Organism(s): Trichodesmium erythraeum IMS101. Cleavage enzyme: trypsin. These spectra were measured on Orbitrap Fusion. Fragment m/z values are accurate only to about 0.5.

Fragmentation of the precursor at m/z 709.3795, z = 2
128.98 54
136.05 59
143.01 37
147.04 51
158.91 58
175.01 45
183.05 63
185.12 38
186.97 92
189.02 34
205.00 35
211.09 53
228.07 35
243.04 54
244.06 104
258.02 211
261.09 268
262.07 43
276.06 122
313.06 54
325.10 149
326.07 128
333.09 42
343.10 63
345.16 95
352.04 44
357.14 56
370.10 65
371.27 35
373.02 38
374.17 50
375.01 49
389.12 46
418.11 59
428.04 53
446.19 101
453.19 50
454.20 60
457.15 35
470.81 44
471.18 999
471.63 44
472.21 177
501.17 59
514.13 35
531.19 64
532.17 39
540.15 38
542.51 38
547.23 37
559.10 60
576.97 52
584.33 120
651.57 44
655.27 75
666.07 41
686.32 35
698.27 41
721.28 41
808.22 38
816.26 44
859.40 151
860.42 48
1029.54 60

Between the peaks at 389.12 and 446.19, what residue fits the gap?
The interval measures 57.07 and matches glycine (G), residue mass 57.02.

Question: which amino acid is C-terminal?
Lysine (K).

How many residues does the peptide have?
A total of 14 residues.

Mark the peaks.
147.04  y(1)
261.09  y(2)
374.17  y(3)
471.18  y(4)
584.33  y(5)
655.27  y(6)
859.40  y(8)
1029.54  y(10)
186.97  b(2)
258.02  b(3)
389.12  b(4)
446.19  b(5)
559.10  b(6)
128.98  y(1)-H2O
243.04  y(2)-H2O
244.06  y(2)-NH3
357.14  y(3)-NH3
453.19  y(4)-H2O
454.20  y(4)-NH3
428.04  b(5)-H2O
816.26  b(9)-H2O
158.91  a(2)
418.11  a(5)
531.19  a(6)
860.42  y(8) iso1

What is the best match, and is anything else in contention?
ADAMGIGFAIPINK (99%)

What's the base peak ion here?
Peak at m/z 471.18, assigned y(4): the last 4 residues (PINK), charge 1+.

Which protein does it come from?
Peptidase S1 and S6, chymotrypsin/Hap (Tery_3517, Q10YR7), residues 270 to 283.